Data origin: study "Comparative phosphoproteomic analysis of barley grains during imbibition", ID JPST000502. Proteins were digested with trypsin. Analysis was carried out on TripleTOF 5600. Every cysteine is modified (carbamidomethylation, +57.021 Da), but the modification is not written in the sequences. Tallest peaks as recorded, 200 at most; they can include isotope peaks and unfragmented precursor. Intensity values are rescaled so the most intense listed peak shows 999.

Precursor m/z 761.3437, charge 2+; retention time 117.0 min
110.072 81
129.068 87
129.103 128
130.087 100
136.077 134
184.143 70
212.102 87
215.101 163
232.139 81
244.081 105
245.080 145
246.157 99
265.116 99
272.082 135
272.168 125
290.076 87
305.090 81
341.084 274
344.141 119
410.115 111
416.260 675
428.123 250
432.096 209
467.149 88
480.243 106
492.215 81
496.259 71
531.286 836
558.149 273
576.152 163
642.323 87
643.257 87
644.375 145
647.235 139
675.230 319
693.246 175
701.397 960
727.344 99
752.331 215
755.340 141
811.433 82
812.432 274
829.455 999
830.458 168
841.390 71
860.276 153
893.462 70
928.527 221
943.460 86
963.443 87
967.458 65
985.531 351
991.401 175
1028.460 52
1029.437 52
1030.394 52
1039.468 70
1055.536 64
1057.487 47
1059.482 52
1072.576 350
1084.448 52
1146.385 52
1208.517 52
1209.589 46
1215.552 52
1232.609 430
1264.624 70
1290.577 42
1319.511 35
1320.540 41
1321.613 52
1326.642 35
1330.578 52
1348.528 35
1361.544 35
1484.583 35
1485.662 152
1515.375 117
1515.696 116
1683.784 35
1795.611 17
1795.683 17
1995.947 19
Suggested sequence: ECCSGVQGLN[Deamidated]GLAR
Confidence: 0.99
PTMs: deamidation on N10; Monoisotopic mass: 1520.6712 Da; Precursor error: +1.1 ppm; Backbone bonds with an ion: 9 of 13; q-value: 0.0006; Observed mass: 1520.673 Da; Residues the ladder does not order: E1-C2, S4-G5, G11-L12, A13-R14
Ion assignments:
  246.157 y2
  305.090 internal-CSG
  416.260 y4
  432.096 b3-H2O
  531.286 y5
  576.152 b5-H2O
  644.375 y6
  675.230 b6-H2O
  701.397 y7
  752.331 precursor-H2O++
  812.432 y8-NH3
  829.455 y8
  830.458 y8 iso1
  928.527 y9
  991.401 b9
  1072.576 y11
  1232.609 y12